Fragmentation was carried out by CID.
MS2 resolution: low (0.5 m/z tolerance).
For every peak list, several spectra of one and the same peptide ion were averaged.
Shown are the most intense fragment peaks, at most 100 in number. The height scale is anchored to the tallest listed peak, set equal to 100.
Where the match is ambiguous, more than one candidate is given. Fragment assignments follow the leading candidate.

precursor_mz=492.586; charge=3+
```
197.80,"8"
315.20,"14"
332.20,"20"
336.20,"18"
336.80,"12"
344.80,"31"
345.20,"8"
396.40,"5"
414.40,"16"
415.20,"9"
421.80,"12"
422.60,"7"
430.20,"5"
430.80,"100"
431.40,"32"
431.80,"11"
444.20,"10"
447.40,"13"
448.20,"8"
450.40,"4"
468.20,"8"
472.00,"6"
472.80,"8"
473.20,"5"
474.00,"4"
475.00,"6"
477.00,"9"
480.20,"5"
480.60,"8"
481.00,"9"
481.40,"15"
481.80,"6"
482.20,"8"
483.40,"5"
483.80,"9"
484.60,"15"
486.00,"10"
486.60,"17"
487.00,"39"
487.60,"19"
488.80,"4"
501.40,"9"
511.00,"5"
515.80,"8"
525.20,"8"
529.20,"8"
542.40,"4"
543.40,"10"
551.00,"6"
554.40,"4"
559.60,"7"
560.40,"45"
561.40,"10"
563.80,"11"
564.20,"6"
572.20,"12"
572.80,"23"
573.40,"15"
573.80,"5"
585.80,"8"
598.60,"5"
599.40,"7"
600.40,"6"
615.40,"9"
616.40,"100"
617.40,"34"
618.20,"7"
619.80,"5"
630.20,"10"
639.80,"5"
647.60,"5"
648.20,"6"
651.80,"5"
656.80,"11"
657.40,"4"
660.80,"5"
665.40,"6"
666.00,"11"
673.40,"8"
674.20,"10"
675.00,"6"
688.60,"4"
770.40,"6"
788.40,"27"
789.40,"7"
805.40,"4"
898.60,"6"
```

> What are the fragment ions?
b6+ at 616.40, y8++ at 430.80, y5+ at 560.40, parent-H2O+++ at 487.00, b6+ isotope at 617.40, y6++ at 344.80, b8+ at 788.40, b11++ at 572.80, y3+ at 332.20, b4+ at 414.40, y3-NH3+ at 315.20, y4+ at 447.40, y12+++ or y8-H2O++ at 421.80, b13+++ at 444.20, y5-NH3+ at 543.40, y5+ isotope at 561.40, b12++ at 630.20, b5+ at 501.40, b7+ at 673.40, b8+ isotope at 789.40, b6-NH3+ at 599.40, b13++ at 665.40, b4-H2O+ at 396.40, y5-H2O+ at 542.40, y6+ at 688.60

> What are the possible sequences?
RGSLSDGDKLDNAK - 0.99

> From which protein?
Plastin-3 (pls3, Q6DG81), residues 571 to 584.

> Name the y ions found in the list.
y3, y4, y5, y6 and y8.